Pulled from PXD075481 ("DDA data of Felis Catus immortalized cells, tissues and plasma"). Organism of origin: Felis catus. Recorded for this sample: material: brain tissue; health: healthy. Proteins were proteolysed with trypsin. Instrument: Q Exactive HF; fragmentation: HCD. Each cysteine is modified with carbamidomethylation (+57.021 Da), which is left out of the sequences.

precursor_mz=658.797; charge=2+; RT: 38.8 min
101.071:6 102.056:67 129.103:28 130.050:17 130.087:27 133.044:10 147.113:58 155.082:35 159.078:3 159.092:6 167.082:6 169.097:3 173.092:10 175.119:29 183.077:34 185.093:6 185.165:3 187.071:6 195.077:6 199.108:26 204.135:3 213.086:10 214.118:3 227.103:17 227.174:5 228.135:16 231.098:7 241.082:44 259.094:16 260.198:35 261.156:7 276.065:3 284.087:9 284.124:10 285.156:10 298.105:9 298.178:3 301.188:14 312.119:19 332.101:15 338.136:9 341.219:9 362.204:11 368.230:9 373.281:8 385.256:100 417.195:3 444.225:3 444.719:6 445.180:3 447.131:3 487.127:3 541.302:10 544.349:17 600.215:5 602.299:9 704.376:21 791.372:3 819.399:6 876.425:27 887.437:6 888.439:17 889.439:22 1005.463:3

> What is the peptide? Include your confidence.
[Gln->pyro-Glu]-QAEEGDCGNILK
Posterior probability: 99%

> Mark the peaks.
147.113,y1
260.198,y2
373.281,y3
544.349,y5
704.376,y6
819.399,y7
876.425,y8
1005.463,y9
183.077,b2
312.119,b3
129.103,y1-H2O
130.087,y1-NH3
155.082,a2
284.124,a3
285.156,GNI internal
332.101,CGN internal
341.219,NIL internal
447.131,DCGN internal
101.071,Imm-Q
102.056,Imm-E
133.044,Imm-C(cam)

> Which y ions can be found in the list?
y1, y2, y3, y5, y6, y7, y8 and y9.